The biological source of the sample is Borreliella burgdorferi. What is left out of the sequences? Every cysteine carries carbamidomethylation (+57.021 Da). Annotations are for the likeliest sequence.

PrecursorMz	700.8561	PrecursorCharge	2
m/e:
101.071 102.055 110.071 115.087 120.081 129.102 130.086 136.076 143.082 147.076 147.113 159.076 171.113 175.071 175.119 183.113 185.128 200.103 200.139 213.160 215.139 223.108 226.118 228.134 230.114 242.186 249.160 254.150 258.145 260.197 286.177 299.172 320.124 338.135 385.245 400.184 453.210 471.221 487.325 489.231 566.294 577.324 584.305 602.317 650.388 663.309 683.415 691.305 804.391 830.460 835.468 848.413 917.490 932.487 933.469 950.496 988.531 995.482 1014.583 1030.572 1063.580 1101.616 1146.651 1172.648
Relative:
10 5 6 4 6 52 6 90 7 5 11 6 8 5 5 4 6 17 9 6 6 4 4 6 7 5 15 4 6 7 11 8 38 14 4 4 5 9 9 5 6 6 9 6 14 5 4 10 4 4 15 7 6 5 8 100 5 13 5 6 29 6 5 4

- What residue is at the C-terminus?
  K (lysine).

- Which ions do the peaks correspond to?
  147.113 y1 +K, 260.197 y2 +I, 487.325 y5 +GGL, 650.388 y6 +Y, 835.468 y8 +GQ, 950.496 y9 +N[+0.9840], 1063.580 y10 +I, 175.071 b2 +SS, 338.135 b3 +Y, 129.102 y1-18, 130.086 y1-17, 242.186 y2-18, 933.469 y9-17, 320.124 b3-18, 147.076 a2, 171.113 int GL, 228.134 int GGL, 101.071 Q immonium, 136.076 Y immonium

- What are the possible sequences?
  SSYIN[+0.9840]GQYGGLIK (confident, 99%)